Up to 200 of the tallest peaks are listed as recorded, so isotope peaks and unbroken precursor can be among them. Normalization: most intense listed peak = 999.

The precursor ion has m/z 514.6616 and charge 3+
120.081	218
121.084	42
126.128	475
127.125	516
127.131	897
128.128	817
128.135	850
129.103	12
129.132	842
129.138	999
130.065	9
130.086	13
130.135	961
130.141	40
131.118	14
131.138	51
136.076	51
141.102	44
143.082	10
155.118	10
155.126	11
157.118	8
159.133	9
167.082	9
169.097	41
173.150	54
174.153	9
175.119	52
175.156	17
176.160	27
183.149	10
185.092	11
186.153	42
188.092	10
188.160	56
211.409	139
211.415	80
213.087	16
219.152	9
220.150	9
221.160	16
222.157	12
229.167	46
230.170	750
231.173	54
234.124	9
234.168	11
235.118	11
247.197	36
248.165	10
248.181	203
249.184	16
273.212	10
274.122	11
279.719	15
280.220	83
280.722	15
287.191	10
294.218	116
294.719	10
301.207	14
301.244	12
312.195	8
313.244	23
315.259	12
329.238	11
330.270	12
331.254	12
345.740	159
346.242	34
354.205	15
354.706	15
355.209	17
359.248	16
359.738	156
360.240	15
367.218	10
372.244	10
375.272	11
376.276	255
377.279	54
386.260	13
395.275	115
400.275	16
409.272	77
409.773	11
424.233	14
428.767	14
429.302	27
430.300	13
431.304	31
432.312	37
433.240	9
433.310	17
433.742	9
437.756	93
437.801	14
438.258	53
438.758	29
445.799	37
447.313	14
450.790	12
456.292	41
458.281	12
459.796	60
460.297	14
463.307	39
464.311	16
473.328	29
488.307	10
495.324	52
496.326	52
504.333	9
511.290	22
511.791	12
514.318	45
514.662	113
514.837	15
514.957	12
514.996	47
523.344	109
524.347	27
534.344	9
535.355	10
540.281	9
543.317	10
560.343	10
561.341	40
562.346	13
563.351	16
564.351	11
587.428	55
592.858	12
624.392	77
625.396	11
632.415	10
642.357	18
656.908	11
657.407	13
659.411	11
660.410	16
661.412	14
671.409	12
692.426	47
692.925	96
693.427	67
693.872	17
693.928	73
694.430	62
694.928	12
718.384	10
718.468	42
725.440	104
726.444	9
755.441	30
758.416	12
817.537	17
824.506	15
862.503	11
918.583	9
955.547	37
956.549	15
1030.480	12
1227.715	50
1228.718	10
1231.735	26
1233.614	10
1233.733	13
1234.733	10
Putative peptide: [+229.1629]-K[+229.1629]MVTTFK[+229.1629] - confident
Explained intensity: 73%; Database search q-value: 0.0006; Protein match: Fatty acid-binding protein, liver (Fabp1, P12710); Taxon: Mus musculus; Precursor neutral mass: 1540.963 Da
Identified fragments: 129.14 tag reporter, 130.14 tag reporter, 127.13 tag reporter, 128.14 tag reporter, 129.13 tag reporter, 128.13 tag reporter, 230.17 intact tag, 127.13 tag reporter, 126.13 tag reporter, 376.28 y(1), 120.08 immonium F, 359.74 b(2)^2, 294.22 b(1)^2, 514.66 prec^3, 523.34 y(2), 725.44 y(4), 409.27 b(3)^2, 624.39 y(3), 459.80 b(4)^2, 587.43 b(1), 377.28 y(1) isotope, 231.17 intact tag isotope, 131.14 tag reporter, 515.00 prec^3 isotope, 718.47 b(2), 121.08 immonium F isotope, 130.14 tag reporter, 955.55 y(6), 524.35 y(2) isotope, 817.54 b(3), 359.25 y(1)-NH3, 956.55 y(6) isotope, 360.24 b(2)^2 isotope, 824.51 y(5), 354.71 y(4)-NH3^2, 460.30 b(4)^2 isotope, 450.79 b(4)-H2O^2, 625.40 y(3) isotope, 409.77 b(3)^2 isotope, 294.72 b(1)^2 isotope, 918.58 b(4), 726.44 y(4) isotope

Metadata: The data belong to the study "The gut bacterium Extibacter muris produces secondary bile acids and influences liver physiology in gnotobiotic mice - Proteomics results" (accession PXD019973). Taxonomy: Mus musculus. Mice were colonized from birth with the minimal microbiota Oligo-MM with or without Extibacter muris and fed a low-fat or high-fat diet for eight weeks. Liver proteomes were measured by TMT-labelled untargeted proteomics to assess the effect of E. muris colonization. Recorded for this sample: material: liver. The protease used was trypsin. The peptides were measured on Q Exactive HF.